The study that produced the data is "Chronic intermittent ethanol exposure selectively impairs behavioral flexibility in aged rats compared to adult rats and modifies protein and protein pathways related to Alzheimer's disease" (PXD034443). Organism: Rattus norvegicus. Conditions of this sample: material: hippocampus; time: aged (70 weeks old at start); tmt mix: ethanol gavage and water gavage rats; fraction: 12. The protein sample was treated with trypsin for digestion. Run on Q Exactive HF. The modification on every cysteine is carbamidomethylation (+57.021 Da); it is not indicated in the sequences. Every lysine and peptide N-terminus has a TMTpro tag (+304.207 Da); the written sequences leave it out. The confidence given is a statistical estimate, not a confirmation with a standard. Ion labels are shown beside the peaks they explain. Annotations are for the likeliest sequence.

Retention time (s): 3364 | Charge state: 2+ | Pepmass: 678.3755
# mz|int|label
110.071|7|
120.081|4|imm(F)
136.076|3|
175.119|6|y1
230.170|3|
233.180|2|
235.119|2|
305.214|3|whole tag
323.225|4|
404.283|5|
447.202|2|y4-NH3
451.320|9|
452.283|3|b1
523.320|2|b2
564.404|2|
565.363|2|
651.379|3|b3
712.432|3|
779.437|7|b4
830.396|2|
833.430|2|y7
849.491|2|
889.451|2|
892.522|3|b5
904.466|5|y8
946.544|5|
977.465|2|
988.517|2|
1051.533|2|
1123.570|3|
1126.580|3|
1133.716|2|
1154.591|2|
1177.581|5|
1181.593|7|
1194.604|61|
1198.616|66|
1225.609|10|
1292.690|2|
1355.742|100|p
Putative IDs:
  FAQQITGMR, 0.90
Mods: only the fixed ones | Formula: C53[13C]7H99N15[15N]2O16S | Explained intensity: 39% | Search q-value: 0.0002